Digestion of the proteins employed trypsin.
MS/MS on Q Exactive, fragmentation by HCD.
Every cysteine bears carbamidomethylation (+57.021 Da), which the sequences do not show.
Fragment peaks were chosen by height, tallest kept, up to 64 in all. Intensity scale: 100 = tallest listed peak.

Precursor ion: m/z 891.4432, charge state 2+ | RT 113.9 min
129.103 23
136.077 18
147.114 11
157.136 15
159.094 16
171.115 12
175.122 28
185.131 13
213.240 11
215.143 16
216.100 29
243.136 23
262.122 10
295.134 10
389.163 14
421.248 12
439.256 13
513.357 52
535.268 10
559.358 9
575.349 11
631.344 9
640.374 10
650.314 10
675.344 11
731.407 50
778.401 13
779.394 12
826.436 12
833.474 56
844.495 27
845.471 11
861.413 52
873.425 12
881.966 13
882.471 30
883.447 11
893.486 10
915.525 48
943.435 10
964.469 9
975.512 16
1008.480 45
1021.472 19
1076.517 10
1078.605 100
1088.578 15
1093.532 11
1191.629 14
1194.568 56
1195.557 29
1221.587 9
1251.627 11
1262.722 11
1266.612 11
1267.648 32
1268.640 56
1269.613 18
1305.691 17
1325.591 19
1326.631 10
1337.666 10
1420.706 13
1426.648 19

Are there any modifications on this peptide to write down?
None to report.

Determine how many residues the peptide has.
Length: 15 residues.

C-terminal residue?
Arginine, i.e. R.

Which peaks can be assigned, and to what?
- y1, 175.122
- y6, 675.344
- y8, 861.413
- y9, 1008.480
- y11, 1325.591
- y12, 1426.648
- b2, 243.136
- b10, 1194.568
- b4-H2O, 439.256
- a2, 215.143
- Imm-W, 159.094

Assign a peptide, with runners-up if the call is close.
ELLTMWFGESEANVR [99%]

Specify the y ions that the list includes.
y1, y6, y8, y9, y11 and y12.

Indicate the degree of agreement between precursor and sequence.
The deviation from the calculated m/z of 891.4300 is +14.8 ppm.